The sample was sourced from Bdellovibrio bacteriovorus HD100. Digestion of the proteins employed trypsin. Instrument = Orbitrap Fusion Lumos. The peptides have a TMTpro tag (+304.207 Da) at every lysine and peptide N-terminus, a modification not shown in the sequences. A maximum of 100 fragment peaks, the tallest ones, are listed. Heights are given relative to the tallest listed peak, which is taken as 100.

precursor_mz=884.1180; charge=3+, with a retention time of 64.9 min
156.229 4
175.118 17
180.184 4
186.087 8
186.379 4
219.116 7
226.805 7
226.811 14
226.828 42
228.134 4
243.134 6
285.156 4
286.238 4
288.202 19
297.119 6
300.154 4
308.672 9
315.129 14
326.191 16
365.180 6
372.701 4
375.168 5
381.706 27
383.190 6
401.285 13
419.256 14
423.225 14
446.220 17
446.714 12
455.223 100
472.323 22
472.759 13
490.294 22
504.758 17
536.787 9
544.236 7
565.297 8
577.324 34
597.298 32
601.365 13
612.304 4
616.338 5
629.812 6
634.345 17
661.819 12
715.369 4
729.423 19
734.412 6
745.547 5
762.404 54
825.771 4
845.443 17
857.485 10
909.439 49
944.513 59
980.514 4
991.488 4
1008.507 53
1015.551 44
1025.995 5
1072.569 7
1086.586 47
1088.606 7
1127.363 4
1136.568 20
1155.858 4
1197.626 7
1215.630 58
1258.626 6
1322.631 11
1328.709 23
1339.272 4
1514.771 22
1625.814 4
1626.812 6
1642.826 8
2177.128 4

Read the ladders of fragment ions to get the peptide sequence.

Precursor m/z = 884.1180, charge = 3+, neutral mass = 2649.332 Da.

Start at 19.018 (water plus a proton) and follow the y series from the C-terminus:
y1 175.118: +156.100 = R
y2 288.202: +113.084 = L/I
y3 401.285: +113.083 = L/I
y4 472.323: +71.038 = A
y5 601.365: +129.042 = E
y6 729.423: +128.058 = Q
y7 857.485: +128.062 = Q
y8 944.513: +87.028 = S
y9 1015.551: +71.038 = A
y10 1086.586: +71.035 = A
y11 1215.630: +129.044 = E
y12 1328.709: +113.079 = L/I
y 1514.771: +186.062 = possibly W, or A + D, or E + G
y 1642.826: +128.055 = Q
From the final y ion to the full peptide (MH+): 1007.51 = a stretch of undetermined residues

b series, read from the N-terminus, beginning at a proton (1.007):
b1 419.256: +418.249 = N with the terminal +304.21
b2 490.294: +71.038 = A
b3 577.324: +87.030 = S
b4 634.345: +57.021 = G
b5 762.404: +128.059 = Q
b6 909.439: +147.035 = M(+15.99)
b7 1008.507: +99.068 = V
b8 1136.568: +128.061 = Q
b 1322.631: +186.063 = possibly W, or A + D, or E + G

Together the steps give NASGQM(ox)VQ[gap 186.063]LEAASQQEALLR, with each open stretch written as its mass. Read L as L or I.

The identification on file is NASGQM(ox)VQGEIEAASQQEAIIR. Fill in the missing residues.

186.063 Da is GE, whose residues add up to 186.064.
Calculated mass 2649.335 Da; observed 2649.332 Da.

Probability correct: 99%
What each peak is: y8 at 944.513; y11 at 1215.630; b5 at 762.404; b7 at 1008.507; b6 at 909.439; y10 at 1086.586; y9 at 1015.551; b3 at 577.324; y12 at 1328.709; y4 at 472.323; y14 at 1514.771; b2 at 490.294; b8 at 1136.568; y2 at 288.202; y6 at 729.423; y1 at 175.118; b4 at 634.345; b6-CH4SO at 845.443; b1 at 419.256; QGE internal at 315.129; y3 at 401.285; y8 2+ at 472.759; y5 at 601.365; b10 at 1322.631; y7 at 857.485; GQ internal at 186.087; y15 at 1642.826; b8-CH4SO at 1072.569; y11-H2O at 1197.626; y15-NH3 M+1 at 1626.812; a5 at 734.412; EI internal at 243.134; b10-CH4SO at 1258.626; QGE-H2O internal at 297.119; QM(ox)V internal at 375.168; b4-H2O at 616.338; VQ internal at 228.134; y15-NH3 at 1625.814; a7 at 980.514; GEI internal at 300.154; VQG internal at 285.156; b7-NH3 at 991.488